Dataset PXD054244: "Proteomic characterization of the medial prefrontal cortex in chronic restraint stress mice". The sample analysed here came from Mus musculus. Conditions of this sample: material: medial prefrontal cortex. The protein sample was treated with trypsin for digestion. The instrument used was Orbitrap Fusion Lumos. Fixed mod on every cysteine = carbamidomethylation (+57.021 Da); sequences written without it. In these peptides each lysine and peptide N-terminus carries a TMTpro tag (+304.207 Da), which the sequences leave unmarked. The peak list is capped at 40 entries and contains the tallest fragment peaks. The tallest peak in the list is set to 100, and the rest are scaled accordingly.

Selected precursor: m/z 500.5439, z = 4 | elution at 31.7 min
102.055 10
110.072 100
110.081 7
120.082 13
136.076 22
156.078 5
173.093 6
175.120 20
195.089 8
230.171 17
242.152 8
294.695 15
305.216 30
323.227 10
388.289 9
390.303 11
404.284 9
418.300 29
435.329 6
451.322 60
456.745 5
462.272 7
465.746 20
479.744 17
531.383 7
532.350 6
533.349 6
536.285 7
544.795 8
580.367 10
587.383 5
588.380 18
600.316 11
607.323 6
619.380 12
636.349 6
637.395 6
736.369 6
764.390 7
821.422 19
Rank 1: LCADGHLQVLHK
Probability: 99%
Close rivals: none found
Mass error: +6.7 ppm; Source protein: Coiled-coil domain-containing protein 141 (Ccdc141, E9Q8Q6); Residues: 1450-1461; Taxon: Mus musculus; Precursor neutral mass: 1998.146 Da
Ions assigned: y1 451.322, y2 588.380, y2^2 294.695, b1 418.300, b4 764.390, b5 821.422, b6^2 479.744, b7^2 536.285, b8^2 600.316, a1 390.303, internal GH 195.089, internal LQ 242.152, H immonium 110.072, whole tag 305.216